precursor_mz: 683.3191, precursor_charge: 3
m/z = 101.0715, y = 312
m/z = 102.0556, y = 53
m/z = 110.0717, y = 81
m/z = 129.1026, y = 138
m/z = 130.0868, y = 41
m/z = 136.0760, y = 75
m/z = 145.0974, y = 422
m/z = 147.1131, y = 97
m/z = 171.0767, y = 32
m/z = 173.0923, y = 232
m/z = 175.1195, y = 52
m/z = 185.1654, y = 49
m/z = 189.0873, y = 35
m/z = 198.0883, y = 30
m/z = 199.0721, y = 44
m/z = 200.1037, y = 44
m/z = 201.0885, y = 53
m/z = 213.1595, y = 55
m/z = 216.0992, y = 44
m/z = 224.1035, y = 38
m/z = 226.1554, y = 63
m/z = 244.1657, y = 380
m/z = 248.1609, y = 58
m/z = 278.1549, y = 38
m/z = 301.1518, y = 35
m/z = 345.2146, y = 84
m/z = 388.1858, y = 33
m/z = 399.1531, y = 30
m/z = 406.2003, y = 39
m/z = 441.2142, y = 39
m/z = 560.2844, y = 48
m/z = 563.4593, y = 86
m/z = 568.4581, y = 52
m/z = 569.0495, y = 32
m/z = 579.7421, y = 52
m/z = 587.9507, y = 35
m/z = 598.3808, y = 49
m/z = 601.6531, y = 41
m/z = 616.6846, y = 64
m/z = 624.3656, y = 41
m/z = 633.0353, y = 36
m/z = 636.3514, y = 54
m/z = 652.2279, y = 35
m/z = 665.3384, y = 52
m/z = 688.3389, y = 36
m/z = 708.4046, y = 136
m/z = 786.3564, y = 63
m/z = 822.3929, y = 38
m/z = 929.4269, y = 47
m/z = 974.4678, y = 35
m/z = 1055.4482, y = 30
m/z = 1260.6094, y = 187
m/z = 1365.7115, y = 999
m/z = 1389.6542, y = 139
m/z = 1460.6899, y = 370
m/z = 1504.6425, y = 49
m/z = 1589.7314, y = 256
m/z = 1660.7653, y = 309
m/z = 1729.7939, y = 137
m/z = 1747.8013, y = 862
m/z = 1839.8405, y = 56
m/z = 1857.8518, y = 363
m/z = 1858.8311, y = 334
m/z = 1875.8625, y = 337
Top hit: TAQSAEAEGEREEVSETPK [99%]
Calculated mass: 2046.9342 Da | Share of listed intensity explained: 66% | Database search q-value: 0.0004 | Source protein: Nucleolar protein 56 (Tb08.10J17.600, Q580Z5) | Organism: Trypanosoma brucei | Order not shown by the fragments: T1-A2, G9-E16
Marked peaks: imm. Q 101.07, imm. E 102.06, y1-H2O 129.10, y1-NH3 130.09, a2 145.10, y1 147.11, b2 173.09, internal QS-H2O 198.09, internal AQ 200.10, internal AE 201.09, internal QS 216.10, y2-H2O 226.16, y2 244.17, b3 301.15, y3 345.21, b4 388.19, b5-H2O 441.21, y17-H2O²⁺ 929.43, y11 1260.61, y12 1389.65, y13 1460.69, y14 1589.73, y15 1660.77, y16-H2O 1729.79, y16 1747.80, y17-H2O 1857.85, y17-NH3 1858.83, y17 1875.86

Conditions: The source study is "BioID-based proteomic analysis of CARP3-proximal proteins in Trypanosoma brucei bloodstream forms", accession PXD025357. Sample species: Trypanosoma brucei. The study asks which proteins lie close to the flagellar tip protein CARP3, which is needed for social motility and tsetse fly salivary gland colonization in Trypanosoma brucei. Sample conditions: material: cells; time: bloodstream form. Digestion of the proteins employed trypsin. Measurements were performed with Q Exactive as the instrument. Fragment peaks have been charge-reduced to 1+ wherever their charge could be determined.